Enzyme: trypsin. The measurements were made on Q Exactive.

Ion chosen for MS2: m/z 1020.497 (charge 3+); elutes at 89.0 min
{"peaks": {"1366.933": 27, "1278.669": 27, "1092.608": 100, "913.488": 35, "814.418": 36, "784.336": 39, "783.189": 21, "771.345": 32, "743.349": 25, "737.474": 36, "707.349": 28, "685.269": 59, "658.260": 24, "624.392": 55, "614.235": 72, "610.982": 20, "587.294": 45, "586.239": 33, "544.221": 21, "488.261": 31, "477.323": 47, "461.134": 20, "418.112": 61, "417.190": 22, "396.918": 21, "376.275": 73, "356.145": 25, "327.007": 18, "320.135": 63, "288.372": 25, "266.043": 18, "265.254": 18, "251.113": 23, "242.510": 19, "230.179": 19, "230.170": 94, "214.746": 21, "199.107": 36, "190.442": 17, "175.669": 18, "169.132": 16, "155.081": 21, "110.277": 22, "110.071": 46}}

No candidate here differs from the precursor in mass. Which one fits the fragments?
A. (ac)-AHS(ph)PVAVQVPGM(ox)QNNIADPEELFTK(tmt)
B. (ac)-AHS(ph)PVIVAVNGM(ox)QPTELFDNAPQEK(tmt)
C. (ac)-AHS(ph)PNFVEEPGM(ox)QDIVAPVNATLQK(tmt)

The answer is A, (ac)-AHS(ph)PVAVQVPGM(ox)QNNIADPEELFTK(tmt).

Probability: 99%
Fragment ions: 110.07 (immonium H), 155.08 (int PG), 230.17 (cleaved tag), 251.11 (b2), 320.14 (b3-H3PO4), 356.15 (int PEE), 376.28 (y1), 417.19 (b4-H3PO4), 418.11 (b3), 477.32 (y2), 544.22 (int PGM(ox)QN), 586.24 (a5), 587.29 (b6-H3PO4), 614.24 (b5), 624.39 (y3), 658.26 (int PGM(ox)QNN), 685.27 (b6), 737.47 (y4), 784.34 (b7), 814.42 (b8-H3PO4), 913.49 (b9-H3PO4), 1092.61 (y7), 1278.67 (y9)